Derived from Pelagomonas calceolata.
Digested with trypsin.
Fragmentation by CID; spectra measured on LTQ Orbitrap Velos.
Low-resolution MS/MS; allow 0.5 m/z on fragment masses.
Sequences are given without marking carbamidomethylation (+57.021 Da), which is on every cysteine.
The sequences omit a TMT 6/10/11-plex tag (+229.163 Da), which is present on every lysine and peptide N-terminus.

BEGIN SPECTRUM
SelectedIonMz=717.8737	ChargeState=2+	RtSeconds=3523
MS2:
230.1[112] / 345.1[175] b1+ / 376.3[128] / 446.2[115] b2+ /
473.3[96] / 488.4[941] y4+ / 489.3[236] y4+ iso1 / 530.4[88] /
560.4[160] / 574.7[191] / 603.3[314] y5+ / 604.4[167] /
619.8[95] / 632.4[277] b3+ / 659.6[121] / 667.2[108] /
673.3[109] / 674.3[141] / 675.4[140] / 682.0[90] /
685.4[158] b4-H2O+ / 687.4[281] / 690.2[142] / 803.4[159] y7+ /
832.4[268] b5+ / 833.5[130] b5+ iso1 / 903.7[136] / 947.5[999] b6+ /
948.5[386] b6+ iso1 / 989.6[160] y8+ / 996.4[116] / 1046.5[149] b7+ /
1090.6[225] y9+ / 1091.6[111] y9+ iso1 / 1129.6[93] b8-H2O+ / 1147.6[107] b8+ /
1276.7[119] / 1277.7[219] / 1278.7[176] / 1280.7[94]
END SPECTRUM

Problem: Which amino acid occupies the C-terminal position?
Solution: It is arginine (R).

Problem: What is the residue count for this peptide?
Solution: It contains 10 residues.

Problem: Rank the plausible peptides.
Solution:
  DTWAEDVTLR - 0.99

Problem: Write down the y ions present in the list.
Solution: y4, y5, y7, y8 and y9.

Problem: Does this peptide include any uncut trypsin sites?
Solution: No missed sites.

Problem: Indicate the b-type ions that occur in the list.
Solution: b1, b2, b3, b5, b6, b7 and b8.

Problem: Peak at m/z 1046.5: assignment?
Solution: The ion at m/z 1046.5 is b7+, corresponding to the first 7 residues (DTWAEDV), charge 1+.